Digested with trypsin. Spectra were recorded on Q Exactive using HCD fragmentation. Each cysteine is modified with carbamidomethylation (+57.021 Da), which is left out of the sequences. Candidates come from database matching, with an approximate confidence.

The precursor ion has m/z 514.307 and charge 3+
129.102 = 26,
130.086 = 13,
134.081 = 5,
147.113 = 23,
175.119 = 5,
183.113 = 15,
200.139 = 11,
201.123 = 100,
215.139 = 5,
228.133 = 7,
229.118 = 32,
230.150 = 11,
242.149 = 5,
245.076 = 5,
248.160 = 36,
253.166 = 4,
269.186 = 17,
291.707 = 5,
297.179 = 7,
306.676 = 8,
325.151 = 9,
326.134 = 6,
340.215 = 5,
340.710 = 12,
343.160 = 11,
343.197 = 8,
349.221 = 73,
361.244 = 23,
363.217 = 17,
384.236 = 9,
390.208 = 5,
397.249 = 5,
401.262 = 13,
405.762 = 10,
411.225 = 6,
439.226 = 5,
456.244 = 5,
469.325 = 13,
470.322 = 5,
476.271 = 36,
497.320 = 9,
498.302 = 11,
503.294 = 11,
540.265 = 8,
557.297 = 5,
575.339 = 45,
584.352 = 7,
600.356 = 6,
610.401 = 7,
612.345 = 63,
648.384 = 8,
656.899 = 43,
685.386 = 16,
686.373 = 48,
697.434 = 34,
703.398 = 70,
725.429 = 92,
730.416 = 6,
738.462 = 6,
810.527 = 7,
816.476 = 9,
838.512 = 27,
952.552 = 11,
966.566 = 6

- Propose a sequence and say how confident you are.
  * DLLRNLLQVDLTK | 99%

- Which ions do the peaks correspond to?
  y1-H2O 129.102, y1-NH3 130.086, y1 147.113, int(NL-CO) 200.139, a2 201.123, int(LT) 215.139, int(NL) 228.133, b2 229.118, y2-H2O 230.150, int(LQ) 242.149, y2 248.160, b5 2+ 306.676, int(QVD) 343.160, y6-H2O 2+ 343.197, y3 361.244, b6 2+ 363.217, int(LRN) 384.236, int(LQVD) 456.244, y4 476.271, int(LLRN) 497.320, b4 498.302, y5 575.339, a5 584.352, y10 2+ 600.356, b5 612.345, y11-NH3 2+ 648.384, y11 2+ 656.899, y6-H2O 685.386, y6-NH3 686.373, a6 697.434, y6 703.398, b6 725.429, y7 816.476, b7 838.512, b8 966.566